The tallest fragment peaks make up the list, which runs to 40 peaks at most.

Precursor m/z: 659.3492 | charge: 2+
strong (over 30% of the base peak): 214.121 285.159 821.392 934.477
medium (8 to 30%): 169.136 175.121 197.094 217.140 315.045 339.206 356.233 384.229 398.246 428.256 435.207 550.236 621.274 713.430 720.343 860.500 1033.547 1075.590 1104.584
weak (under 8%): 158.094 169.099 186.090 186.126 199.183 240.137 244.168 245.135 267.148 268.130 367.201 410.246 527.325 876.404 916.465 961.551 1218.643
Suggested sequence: VNAVLTVADMER [99%]
Modified residues: none; Error: +6.1 ppm; Backbone bonds with an ion: 9 of 11; Organism: Homo sapiens; Order taken from the database: V1-N2, M10-E11
Marked peaks:
y1	175.121
y3	435.207
y4	550.236
y5	621.274
y6	720.343
y7	821.392
y8	934.477
y9	1033.547
y10	1104.584
b2	214.121
b3	285.159
b4	384.229
y1-NH3	158.094
y8-H2O	916.465
b2-NH3	197.094
b3-H2O	267.148
b3-NH3	268.130
b4-NH3	367.201
a2	186.126
a4	356.233
int(NA)	186.090
int(NAVL)	398.246

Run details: The sample originates from Homo sapiens. Fragmentation by HCD.